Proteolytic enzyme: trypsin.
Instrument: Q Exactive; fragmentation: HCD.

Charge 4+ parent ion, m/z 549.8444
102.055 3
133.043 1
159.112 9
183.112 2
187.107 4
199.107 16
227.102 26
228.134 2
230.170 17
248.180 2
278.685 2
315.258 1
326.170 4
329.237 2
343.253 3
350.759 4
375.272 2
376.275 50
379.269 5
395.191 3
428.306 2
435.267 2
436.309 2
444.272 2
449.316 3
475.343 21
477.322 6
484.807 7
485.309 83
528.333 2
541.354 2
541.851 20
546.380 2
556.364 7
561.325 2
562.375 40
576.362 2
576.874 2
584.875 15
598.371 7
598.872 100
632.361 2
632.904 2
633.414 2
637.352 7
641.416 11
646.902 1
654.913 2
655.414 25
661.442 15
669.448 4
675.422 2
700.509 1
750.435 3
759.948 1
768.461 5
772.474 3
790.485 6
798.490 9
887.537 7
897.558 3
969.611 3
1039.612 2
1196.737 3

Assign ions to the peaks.
- 376.275: y1 +K[TMT6plex]
- 475.343: y2 +V
- 562.375: y3 +S
- 661.442: y4 +V
- 790.485: y5 +E
- 887.537: y6 +P
- 444.272: y6²⁺
- 343.253: b1 +[TMT6plex]-L
- 700.509: b2 +K[TMT6plex]
- 350.759: b2²⁺
- 379.269: b3²⁺ +G
- 969.611: b5 +PD
- 485.309: b5²⁺
- 541.851: b6²⁺ +I
- 1196.737: b7 +N
- 598.872: b7²⁺
- 655.414: b8²⁺ +L
- 768.461: b10²⁺ +PE
- 772.474: y5-H2O
- 435.267: y6-H2O²⁺
- 646.902: b8-NH3²⁺
- 759.948: b10-NH3²⁺
- 315.258: a1
- 159.112: internal-VS-CO
- 187.107: internal-VS
- 199.107: internal-PE-CO
- 227.102: internal-PE
- 228.134: internal-IN
- 326.170: internal-PDI
- 102.055: immonium E
- 230.170: intact tag

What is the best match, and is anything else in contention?
- [TMT6plex]-LK[TMT6plex]GPDINLPEVSVK[TMT6plex] [99%]
Likely also present: [TMT6plex]-VVQLEVLC[Carbamidomethyl]TK[TMT6plex] [z=3] - b2 428.306, y2 477.322, b3 556.364, y3 637.352, b4 669.448, y4 750.435, b5 798.490, b6 897.558